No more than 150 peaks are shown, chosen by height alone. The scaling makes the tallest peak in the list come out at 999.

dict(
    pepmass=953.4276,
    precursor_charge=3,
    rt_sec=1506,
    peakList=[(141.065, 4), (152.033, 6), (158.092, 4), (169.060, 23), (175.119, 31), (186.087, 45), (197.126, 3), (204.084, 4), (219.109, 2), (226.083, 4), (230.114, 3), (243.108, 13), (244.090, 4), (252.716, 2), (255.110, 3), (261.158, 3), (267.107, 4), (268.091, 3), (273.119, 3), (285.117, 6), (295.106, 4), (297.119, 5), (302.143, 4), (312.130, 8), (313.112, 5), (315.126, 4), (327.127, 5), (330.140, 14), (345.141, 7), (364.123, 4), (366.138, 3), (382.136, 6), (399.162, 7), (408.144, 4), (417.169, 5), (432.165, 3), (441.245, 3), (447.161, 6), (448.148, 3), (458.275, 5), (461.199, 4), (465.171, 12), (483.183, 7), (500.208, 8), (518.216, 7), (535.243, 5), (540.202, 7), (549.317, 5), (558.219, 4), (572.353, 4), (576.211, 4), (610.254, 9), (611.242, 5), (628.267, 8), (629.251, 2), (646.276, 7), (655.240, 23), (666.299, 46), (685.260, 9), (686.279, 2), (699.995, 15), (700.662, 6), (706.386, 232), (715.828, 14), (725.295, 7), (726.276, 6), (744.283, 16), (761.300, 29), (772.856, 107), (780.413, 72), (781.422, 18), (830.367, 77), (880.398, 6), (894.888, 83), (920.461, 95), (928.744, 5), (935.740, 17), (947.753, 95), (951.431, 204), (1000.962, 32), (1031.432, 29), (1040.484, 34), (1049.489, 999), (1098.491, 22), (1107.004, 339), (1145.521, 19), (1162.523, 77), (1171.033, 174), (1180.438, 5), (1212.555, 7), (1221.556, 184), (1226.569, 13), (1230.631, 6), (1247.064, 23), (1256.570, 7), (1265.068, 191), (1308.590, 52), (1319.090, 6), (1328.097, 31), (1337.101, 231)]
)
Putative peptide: GQGSSTQDPVLEDNVGSRPEESQGGGDR
Match confidence: very high
Other candidates: none
Elemental formula: C112H180N38O50
Monoisotopic mass: 2857.2710 Da
Precursor error: -3.5 ppm
Matched intensity: 82%
Bonds covered: 17 of 27
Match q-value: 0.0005
Taxon: Arabidopsis thaliana
Peaks accounted for: 175.119 = y1 +R, 1031.432 = y10, 666.299 = y13++ +GSR, 715.828 = y14++ +V, 772.856 = y15++ +N, 830.367 = y16++ +D, 894.888 = y17++ +E, 951.431 = y18++ +L, 1000.962 = y19++ +V, 1049.489 = y20++ +P, 1107.004 = y21++ +D, 1171.033 = y22++ +Q, 1221.556 = y23++ +T, 1265.068 = y24++ +S, 1308.590 = y25++ +S, 1337.101 = y26++ +G, 186.087 = b2 +GQ, 243.108 = b3 +G, 330.140 = b4 +S, 417.169 = b5 +S, 518.216 = b6 +T, 646.276 = b7 +Q, 761.300 = b8 +D, 1256.570 = b25++, 273.119 = y2-NH3, 1040.484 = y20-H2O++, 1098.491 = y21-NH3++, 1162.523 = y22-NH3++, 1212.555 = y23-H2O++, 1328.097 = y26-H2O++, 169.060 = b2-NH3, 226.083 = b3-NH3, 312.130 = b4-H2O, 313.112 = b4-NH3, 399.162 = b5-H2O, 500.208 = b6-H2O, 628.267 = b7-H2O, 629.251 = b7-NH3, 744.283 = b8-NH3, 158.092 = a2, 302.143 = a4, 947.753 = precursor-NH3+++, 197.126 = internal-PV, 230.114 = internal-TQ, 244.090 = internal-QD, 327.127 = internal-TQD-H2O, 345.141 = internal-TQD

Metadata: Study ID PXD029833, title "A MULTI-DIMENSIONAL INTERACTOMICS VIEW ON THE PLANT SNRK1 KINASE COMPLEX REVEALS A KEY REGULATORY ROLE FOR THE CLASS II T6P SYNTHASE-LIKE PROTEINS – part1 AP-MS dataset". Material from Arabidopsis thaliana was analysed. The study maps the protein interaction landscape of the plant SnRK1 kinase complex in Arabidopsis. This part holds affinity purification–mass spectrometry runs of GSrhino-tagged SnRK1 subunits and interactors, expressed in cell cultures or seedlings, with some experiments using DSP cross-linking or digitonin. Enzyme: trypsin.